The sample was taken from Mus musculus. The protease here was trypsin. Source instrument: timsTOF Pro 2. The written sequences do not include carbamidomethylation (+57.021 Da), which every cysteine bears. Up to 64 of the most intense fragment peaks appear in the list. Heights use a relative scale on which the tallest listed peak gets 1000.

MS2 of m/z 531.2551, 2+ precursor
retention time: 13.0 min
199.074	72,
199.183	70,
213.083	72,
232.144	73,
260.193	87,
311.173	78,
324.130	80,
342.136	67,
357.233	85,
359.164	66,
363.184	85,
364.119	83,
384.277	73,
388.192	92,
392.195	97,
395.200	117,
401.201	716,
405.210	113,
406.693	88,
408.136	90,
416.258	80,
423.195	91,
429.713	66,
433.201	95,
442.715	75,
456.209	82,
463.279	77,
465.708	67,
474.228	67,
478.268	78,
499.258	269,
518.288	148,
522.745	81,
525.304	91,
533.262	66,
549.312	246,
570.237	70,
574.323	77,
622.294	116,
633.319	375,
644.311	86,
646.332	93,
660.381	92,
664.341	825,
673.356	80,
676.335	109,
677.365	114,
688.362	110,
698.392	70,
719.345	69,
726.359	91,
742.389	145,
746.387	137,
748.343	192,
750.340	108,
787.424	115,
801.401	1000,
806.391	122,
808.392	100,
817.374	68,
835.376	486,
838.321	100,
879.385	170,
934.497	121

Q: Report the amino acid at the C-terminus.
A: Arginine, R.

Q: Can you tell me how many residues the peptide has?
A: It has 9 residues.

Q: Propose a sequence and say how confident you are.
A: LM[Oxidation]HDAVGFR [very likely, 90%]

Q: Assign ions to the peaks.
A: 324.130: int. HDA | 392.195: y7-18^2 | 401.201: y7^2 | 423.195: int. HDAV | 465.708: y8-18^2 | 478.268: y4 | 522.745: precursor-17^2 | 549.312: y5 | 646.332: y6-18 | 664.341: y6 | 676.335: b7-64 | 801.401: y7
Apparently also in the isolation window: QVSDDLTER (2+, m/z 531.76): 405.210: y3 | 518.288: y4 | 633.319: y5 | 748.343: y6 | 835.376: y7